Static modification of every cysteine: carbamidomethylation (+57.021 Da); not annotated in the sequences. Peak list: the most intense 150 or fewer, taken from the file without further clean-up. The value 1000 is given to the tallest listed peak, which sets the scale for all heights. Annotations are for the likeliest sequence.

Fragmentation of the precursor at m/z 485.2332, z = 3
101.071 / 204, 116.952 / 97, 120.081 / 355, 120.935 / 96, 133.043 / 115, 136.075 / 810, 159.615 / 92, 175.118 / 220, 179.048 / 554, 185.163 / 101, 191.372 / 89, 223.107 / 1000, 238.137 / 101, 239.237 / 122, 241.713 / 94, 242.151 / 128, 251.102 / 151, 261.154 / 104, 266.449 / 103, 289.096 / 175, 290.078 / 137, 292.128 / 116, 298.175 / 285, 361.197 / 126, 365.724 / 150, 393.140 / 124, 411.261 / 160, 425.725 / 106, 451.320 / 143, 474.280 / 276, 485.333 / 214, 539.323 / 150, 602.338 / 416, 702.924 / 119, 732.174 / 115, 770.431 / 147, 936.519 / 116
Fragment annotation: 101.071 (imm Q), 136.075 (imm Y), 175.118 (y1), 361.197 (y2), 393.140 (b3), 474.280 (y3), 602.338 (y4), 770.431 (y6)
ID: DNYQYPAQIWR
Assignment confidence: 99%
Molecular formula: C67H92N18O19
Theoretical neutral mass: 1452.6786 Da
Precursor mass error: -0.6 ppm
Intensity explained: 31%
Cleavages seen: 6 of 10
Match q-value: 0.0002
Residues the ladder does not order: D1-Y3, Q4-Y5, P6-A7

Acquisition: The material is from Flavobacterium johnsoniae. The sample: strain: CJ1827 (streptomycin-resistant derivative of ATCC 17061); material: cell lysate; medium: Casitone Yeast Extract (CYE); extract: anti-GFP co-immunoprecipitation after DSSO cross-linking. enzyme=trypsin. Data acquired on Q Exactive Plus. Fragment m/z values are singly charged equivalents where a charge could be assigned, and as recorded otherwise.